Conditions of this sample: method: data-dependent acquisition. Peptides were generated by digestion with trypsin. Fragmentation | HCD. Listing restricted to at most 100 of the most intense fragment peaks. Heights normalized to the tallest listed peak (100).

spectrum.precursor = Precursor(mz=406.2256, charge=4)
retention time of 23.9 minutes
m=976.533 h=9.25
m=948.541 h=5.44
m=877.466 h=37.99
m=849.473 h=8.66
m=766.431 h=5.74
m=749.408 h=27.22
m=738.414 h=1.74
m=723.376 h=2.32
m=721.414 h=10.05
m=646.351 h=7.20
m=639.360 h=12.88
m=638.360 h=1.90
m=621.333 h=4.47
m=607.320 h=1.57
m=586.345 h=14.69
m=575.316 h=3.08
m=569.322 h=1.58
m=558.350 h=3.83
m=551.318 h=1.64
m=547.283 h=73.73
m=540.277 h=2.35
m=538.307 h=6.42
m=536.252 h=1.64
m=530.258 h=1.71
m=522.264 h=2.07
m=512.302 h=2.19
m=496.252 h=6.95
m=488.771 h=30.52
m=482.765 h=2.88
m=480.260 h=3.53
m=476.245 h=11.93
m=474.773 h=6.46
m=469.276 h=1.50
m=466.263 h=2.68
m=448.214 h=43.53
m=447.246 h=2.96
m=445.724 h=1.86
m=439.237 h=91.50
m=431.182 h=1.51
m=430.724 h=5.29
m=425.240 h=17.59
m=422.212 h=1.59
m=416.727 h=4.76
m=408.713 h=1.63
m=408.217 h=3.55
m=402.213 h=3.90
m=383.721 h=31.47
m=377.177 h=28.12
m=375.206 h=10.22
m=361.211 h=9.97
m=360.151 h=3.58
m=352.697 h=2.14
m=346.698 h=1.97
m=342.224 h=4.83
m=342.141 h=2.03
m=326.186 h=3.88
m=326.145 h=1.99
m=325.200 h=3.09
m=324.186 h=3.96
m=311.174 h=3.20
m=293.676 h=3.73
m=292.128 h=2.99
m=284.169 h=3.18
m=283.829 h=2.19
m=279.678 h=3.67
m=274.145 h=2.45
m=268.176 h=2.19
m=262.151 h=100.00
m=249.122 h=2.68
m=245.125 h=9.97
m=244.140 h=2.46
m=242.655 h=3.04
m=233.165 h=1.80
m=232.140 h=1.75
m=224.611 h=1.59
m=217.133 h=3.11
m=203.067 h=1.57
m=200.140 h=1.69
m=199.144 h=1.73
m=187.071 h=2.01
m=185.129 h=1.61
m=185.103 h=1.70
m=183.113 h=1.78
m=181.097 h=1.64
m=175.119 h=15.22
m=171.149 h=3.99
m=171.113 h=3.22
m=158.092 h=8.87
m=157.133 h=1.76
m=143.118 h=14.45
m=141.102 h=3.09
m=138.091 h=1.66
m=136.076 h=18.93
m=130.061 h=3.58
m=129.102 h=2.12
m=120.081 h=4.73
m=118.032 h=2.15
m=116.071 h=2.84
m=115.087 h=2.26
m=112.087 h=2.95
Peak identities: {"y1 +R": 175.119, "y2 +S": 262.151, "y3 +D": 377.177, "y4 +A": 448.214, "y4 2+": 224.611, "y5 +V": 547.283, "y5 2+": 274.145, "y6 +V": 646.351, "b2 +[Carbamidomethyl]-KR": 342.224, "b4 +PF": 586.345, "b4 2+": 293.676, "b5 +Y": 749.408, "b5 2+": 375.206, "b6 +Q": 877.466, "b6 2+": 439.237, "b7 +V": 976.533, "b7 2+": 488.771, "b7 3+": 326.186, "b8 2+ +V": 538.307, "y1-NH3": 158.092, "y2-H2O": 244.140, "y2-NH3": 245.125, "y3-NH3": 360.151, "y5-NH3": 530.258, "b2-NH3": 325.200, "b4-NH3": 569.322, "b6-NH3 2+": 430.724, "b7-NH3 2+": 480.260, "a4": 558.350, "a5": 721.414, "a6": 849.473, "a7": 948.541, "internal VA-CO": 143.118, "internal VA": 171.113, "internal VV-CO": 171.149, "internal AD": 187.071, "internal VV": 199.144, "internal DS": 203.067, "internal YQ": 292.128, "internal PFYQ": 536.252, "imm. R-NH3": 112.087, "imm. F": 120.081, "imm. Y": 136.076}
Ranking: {"[Carbamidomethyl]-KRPFYQVVVADSR": 0.55, "K[Carbamidomethyl]RPFYQVVVADSR": 0.10, "none of these": 0.35}
The peaks do not settle the modification site.